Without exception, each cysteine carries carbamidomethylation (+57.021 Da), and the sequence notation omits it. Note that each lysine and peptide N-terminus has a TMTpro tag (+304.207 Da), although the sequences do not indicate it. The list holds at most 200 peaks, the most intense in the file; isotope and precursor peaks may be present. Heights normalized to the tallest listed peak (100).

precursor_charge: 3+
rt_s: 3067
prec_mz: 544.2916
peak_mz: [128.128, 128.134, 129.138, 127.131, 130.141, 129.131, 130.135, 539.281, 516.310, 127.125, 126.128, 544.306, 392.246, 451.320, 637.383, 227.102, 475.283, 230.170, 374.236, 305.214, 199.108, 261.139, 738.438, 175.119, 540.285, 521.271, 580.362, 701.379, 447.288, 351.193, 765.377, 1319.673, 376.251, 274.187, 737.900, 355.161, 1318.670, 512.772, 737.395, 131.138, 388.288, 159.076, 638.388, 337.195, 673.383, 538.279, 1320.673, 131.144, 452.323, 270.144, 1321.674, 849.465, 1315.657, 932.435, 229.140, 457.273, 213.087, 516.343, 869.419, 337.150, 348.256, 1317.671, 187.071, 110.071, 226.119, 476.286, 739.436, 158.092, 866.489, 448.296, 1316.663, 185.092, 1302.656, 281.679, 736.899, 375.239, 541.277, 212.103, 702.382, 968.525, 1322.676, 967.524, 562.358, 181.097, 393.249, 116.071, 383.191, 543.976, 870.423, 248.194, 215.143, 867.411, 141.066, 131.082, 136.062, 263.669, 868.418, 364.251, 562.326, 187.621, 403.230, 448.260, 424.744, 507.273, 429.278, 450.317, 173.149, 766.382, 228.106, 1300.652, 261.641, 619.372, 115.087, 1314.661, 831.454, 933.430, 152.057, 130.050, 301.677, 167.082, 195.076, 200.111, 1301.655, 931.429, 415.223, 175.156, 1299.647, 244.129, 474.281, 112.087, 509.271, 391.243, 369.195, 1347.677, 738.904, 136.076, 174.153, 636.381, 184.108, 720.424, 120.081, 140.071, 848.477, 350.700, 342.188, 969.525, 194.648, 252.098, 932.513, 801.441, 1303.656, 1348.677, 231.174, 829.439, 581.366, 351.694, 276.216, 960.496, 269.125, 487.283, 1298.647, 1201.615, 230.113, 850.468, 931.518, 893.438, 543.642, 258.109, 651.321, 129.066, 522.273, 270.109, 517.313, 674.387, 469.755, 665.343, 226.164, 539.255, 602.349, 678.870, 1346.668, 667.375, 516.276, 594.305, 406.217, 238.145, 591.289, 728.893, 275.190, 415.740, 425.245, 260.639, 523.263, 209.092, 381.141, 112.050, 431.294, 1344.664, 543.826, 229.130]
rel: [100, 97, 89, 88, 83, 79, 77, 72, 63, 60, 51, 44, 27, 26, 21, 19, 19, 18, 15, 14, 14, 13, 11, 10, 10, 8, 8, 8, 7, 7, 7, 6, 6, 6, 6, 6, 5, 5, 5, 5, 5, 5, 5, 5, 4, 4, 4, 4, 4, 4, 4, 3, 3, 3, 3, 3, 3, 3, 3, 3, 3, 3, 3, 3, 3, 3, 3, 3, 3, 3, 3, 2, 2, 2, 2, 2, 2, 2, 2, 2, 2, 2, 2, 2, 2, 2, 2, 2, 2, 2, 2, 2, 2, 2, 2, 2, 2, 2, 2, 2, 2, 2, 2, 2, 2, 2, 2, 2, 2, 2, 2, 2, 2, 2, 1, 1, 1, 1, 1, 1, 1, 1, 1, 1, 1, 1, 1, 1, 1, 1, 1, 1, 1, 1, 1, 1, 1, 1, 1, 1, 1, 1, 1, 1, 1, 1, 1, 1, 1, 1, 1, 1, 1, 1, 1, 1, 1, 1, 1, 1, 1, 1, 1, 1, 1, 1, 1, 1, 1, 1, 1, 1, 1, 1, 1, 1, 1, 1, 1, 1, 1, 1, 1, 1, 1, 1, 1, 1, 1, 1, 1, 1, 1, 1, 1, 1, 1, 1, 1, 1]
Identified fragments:
  451.320 y1 +K
  226.164 y1(2+)
  580.362 y2 +E
  637.383 y3 +G
  738.438 y4 +T
  866.489 y5 +Q
  392.246 b1 +S
  539.281 b2 +M[+15.9949]
  765.377 b4 +PE
  893.438 b5 +Q
  281.679 y2-H2O(2+)
  619.372 y3-H2O
  720.424 y4-H2O
  848.477 y5-H2O
  849.465 y5-NH3
  424.744 y5-H2O(2+)
  475.283 b2-CH4SO
  521.271 b2-H2O
  701.379 b4-CH4SO
  829.439 b5-CH4SO
  364.251 a1
  337.150 PEQ-H2O internal
  355.161 PEQ internal
  305.214 cleaved tag
  126.128 tag reporter
  127.125 tag reporter
  127.131 tag reporter
  128.128 tag reporter
  128.134 tag reporter
  129.131 tag reporter
  129.138 tag reporter
  130.135 tag reporter
  130.141 tag reporter
  131.138 tag reporter
  131.144 tag reporter
  393.249 b1 isotope
  425.245 y5-H2O(2+) isotope
  452.323 y1 isotope
  476.286 b2-CH4SO isotope
  522.273 b2-H2O isotope
  540.285 b2 isotope
  581.366 y2 isotope
  638.388 y3 isotope
  702.382 b4-CH4SO isotope
  739.436 y4 isotope
  766.382 b4 isotope
  850.468 y5-NH3 isotope
Possible peptides: {"SM[+15.9949]PEQTGEK": "very strong"}
Mods: oxidation on M2
Mass error: +0.0 ppm
Share of listed intensity explained: 68%
Protein: Large ribosomal subunit protein eL30 (RPL30, P62888)
Residues: 107-115
Order not fixed by the main ion series: P3-E4

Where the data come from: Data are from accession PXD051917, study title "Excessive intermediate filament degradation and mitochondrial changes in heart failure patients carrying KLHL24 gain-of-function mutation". Organism of origin: Homo sapiens. The proteins were cleaved with trypsin. The instrument in this experiment was Orbitrap Exploris 480; ions were fragmented by HCD.